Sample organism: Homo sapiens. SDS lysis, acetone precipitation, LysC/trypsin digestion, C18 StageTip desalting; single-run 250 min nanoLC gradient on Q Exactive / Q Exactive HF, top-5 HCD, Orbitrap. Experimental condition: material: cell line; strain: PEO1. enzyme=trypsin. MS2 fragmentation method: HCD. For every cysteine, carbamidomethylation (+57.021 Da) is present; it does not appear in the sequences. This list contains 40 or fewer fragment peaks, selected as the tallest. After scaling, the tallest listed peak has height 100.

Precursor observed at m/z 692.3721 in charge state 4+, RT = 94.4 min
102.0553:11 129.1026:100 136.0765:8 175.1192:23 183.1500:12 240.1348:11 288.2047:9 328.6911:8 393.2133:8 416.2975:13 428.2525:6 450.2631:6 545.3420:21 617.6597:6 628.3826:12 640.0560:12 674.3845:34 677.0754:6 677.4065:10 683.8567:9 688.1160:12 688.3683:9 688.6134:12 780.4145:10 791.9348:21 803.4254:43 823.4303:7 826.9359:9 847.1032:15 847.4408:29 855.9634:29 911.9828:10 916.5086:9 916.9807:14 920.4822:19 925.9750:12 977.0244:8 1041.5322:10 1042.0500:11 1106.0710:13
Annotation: y1 +R 175.1192; y2 +I 288.2047; y3 +K 416.2975; y4 +E 545.3420; y5 +E 674.3845; y6 +E 803.4254; y7 +L 916.5086; y14^2+ 791.9348; y15^2+ +Q 855.9634; y16^2+ +E 920.4822; y17^2+ +L 977.0244; y18^2+ +E 1041.5322; y19^2+ +E 1106.0710; y20^3+ +K 780.4145; y21^3+ +E 823.4303; y22^3+ +A 847.1032; b4 428.2525; b15^2+ 826.9359; b17^2+ +PT 925.9750; b17^3+ 617.6597; y5-18^2+ 328.6911; y6-18^2+ 393.2133; y15-17^2+ 847.4408; y16-17^2+ 911.9828; b17-18^2+ 916.9807; precursor-17^4+ 688.1160; Imm-E 102.0553; precursor-17^4+ iso1 688.3683; precursor-17^4+ iso2 688.6134
Interpretation: KVAEKEELEQGSRPAPTLEEEKIR 0.99
Mods: none
Molecular formula: C118H200N34O42
Calculated mass: 2765.4559 Da
Precursor error: +1.2 ppm
Explained intensity: 69%
Bonds covered: 17 of 23
Observed mass: 2765.459 Da